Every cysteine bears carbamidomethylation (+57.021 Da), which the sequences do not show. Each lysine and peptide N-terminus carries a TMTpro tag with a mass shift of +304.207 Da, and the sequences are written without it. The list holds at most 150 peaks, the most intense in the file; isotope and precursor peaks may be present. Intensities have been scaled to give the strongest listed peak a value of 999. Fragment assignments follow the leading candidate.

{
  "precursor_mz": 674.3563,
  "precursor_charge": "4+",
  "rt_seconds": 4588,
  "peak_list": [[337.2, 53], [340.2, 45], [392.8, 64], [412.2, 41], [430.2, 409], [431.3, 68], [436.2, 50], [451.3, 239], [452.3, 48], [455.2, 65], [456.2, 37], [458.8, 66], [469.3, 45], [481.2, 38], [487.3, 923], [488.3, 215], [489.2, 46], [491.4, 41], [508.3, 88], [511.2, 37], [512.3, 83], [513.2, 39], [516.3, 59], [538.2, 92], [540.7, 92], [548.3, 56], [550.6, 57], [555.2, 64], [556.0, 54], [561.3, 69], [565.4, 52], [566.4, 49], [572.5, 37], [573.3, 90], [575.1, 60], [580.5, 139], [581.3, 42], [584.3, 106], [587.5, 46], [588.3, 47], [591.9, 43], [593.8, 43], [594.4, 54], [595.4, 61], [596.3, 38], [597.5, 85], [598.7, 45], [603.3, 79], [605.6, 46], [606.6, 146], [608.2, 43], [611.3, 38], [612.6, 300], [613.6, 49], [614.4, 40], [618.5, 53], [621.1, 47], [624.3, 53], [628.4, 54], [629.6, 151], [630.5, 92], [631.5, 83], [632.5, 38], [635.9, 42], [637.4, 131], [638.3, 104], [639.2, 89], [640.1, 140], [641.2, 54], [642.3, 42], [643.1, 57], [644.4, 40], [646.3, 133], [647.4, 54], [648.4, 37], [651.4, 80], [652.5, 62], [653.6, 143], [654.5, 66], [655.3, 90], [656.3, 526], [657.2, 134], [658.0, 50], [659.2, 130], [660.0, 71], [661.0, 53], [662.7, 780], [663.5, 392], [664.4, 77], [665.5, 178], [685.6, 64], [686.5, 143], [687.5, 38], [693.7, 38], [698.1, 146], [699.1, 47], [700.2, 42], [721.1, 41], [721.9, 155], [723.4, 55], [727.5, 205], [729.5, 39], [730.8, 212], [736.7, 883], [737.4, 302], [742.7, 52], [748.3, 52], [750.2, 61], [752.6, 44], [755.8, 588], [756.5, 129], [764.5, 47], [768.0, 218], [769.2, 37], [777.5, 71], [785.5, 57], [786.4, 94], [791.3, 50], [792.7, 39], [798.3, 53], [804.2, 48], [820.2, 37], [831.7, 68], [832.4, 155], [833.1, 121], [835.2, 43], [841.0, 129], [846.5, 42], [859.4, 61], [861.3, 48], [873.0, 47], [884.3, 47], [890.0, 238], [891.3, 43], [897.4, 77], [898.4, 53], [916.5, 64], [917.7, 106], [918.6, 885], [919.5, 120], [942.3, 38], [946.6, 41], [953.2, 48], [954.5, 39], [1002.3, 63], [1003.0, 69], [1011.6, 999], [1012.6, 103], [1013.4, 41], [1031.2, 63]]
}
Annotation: 430.2 (y(4)), 487.3 (y(5)), 916.5 (y(8)), 637.4 (y(11)++), 606.6 (b(5)++), 662.7 (b(6)++), 768.0 (b(8)++), 832.4 (b(9)++), 890.0 (b(10)++), 918.6 (b(11)++), 1011.6 (b(12)++), 655.3 (y(6)-H2O), 431.3 (y(4) M+1), 488.3 (y(5) M+1)
Leading candidate: DKEETLPLEDGWWGPGTR
Reliability: almost certain, 99%
Precursor error: +0.5 ppm | Explained intensity: 31% | Bonds covered: 10 of 17 | Order not shown by the fragments: D1-T5, P15-R18

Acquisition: The sample material stems from Homo sapiens. Sample details: material: retina (macular punch inferior to fovea); mixed in multiplex: post-mortem interval 12 h and 18 h, 7 donors; fraction: high pH fraction 25% acetonitrile. Protease used: trypsin. Which instrument and fragmentation? Orbitrap Eclipse and CID. Low-resolution MS/MS; allow 0.5 m/z on fragment masses.